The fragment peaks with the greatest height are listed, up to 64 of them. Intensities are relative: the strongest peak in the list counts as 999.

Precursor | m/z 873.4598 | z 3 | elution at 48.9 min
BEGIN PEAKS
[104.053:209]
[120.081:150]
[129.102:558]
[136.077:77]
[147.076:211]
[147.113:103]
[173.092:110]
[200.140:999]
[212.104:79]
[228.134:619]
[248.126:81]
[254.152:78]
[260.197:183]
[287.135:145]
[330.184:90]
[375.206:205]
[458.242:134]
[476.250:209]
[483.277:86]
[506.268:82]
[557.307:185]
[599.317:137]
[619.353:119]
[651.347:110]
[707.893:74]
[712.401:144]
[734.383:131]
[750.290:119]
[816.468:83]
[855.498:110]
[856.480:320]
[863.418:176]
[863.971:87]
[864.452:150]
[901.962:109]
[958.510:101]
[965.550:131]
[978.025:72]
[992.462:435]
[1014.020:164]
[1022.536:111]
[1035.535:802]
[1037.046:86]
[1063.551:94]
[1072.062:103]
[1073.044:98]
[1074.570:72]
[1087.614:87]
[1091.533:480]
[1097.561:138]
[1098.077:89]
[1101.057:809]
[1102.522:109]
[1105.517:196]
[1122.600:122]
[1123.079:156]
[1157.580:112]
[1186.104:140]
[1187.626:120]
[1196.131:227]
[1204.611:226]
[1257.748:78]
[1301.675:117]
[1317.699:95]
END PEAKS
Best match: NIFTVQIGKDGQLLVEEDLMDLK
Estimated probability: 90%
Next best: -
Calculated monoisotopic mass: 2617.3673 Da | Mass error: -3.7 ppm | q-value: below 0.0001 | From protein: Biopolymer transport protein ExbD/TolR (Celly_1828, F0RC17) | Location: 59-81 | Taxon: Cellulophaga lytica | Precursor neutral mass: 2617.358 Da
Fragment ions: 147.113 (y_1), 260.197 (y_2), 506.268 (y_4), 619.353 (y_5), 734.383 (y_6), 863.418 (y_7), 992.462 (y_8), 1091.533 (y_9), 1204.611 (y_10), 1317.699 (y_11), 901.962 (y_16++), 958.510 (y_17++), 1022.536 (y_18++), 1072.062 (y_19++), 1196.131 (y_21++), 228.134 (b_2), 375.206 (b_3), 476.250 (b_4), 816.468 (b_7), 1301.675 (b_12), 651.347 (b_12++), 707.893 (b_13++), 1122.600 (b_20++), 129.102 (y_1-H2O), 864.452 (y_15-H2O++), 1014.020 (y_18-NH3++), 1063.551 (y_19-NH3++), 1187.626 (y_21-NH3++), 458.242 (b_4-H2O), 557.307 (b_5-H2O), 200.140 (a_2), 104.053 (M immonium), 120.081 (F immonium)

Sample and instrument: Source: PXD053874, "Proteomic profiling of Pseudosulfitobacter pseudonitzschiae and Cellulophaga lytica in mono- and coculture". The study covers Cellulophaga lytica and Pseudosulfitobacter pseudonitzschiae. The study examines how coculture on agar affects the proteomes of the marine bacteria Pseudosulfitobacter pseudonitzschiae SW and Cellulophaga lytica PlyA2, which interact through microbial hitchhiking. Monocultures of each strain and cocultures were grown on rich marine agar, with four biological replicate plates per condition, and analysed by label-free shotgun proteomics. Conditions of this sample: material: cells from agar colonies; medium: RMAR agar (1.2% agar). Proteolytic enzyme: trypsin. Fragment spectra were generated by HCD and measured on Orbitrap Exploris 480.